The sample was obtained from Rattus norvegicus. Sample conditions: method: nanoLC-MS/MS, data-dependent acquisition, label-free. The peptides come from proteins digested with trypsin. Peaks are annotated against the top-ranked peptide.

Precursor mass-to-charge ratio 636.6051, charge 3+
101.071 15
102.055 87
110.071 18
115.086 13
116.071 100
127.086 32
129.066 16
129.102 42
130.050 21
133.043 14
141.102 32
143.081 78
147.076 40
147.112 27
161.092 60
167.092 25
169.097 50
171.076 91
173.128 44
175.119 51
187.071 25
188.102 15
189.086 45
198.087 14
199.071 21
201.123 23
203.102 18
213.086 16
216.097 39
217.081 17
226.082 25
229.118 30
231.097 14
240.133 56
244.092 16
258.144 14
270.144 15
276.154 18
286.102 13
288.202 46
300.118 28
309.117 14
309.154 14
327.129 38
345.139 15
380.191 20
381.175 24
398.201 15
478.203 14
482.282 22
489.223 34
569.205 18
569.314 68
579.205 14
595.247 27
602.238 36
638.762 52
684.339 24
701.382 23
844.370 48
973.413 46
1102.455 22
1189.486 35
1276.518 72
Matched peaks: 102.055 (immonium E), 110.071 (immonium H), 133.043 (immonium C(cam)), 161.092 (a2), 171.076 (b2-H2O), 175.119 (y1), 189.086 (b2), 276.154 (y4-H2O++), 288.202 (y2), 300.118 (b3-H2O), 327.129 (internal-TEN-H2O), 345.139 (internal-TEN), 478.203 (y7-H2O++), 482.282 (y3), 569.314 (y4), 595.247 (y9++), 638.762 (y10++), 684.339 (y5), 844.370 (y6), 973.413 (y7), 1102.455 (y8), 1189.486 (y9), 1276.518 (y10)
Peptide call: STENTVSSEEC(+57.02)DSH(+57.02)LR (probable, 90%)
Mods: carbamidomethylation on C11 and carbamidomethylation on H14
Calculated monoisotopic mass: 1906.7963 Da
Precursor mass error: -1.5 ppm
Bond coverage: 11 of 15
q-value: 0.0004
Order not shown by the fragments: S1-T2, E3-V6